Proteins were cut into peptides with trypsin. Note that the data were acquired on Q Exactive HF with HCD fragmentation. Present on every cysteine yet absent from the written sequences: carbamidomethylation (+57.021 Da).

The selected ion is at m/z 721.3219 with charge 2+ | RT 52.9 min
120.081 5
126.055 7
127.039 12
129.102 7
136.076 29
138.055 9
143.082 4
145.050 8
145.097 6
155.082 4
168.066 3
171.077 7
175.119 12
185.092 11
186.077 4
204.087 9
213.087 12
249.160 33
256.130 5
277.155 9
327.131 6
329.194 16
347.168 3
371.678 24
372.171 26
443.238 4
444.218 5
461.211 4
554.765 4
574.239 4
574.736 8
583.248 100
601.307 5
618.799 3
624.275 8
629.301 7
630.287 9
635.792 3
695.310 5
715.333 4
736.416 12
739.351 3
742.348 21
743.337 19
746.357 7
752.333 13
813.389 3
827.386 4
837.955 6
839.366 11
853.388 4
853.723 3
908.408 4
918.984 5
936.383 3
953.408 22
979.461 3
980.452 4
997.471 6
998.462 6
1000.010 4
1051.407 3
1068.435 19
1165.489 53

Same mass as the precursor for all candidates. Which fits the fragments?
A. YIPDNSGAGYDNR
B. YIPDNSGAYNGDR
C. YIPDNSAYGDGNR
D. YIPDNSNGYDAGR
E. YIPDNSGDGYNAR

(B)
Matched b and y ions: 10 for A, 12 for B, 9 for C, 8 for D and 9 for E.

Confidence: 99%
Fragment matches: 175.119 y1, 347.168 y3, 461.211 y4, 624.275 y5, 695.310 y6, 752.333 y7, 839.366 y8, 953.408 y9, 1068.435 y10, 1165.489 y11, 583.248 y11++, 277.155 b2, 936.383 y9-NH3, 1051.407 y10-NH3, 574.239 y11-H2O++, 574.736 y11-NH3++, 249.160 a2, 185.092 int. PD-CO, 213.087 int. PD, 327.131 int. PDN, 136.076 immonium Y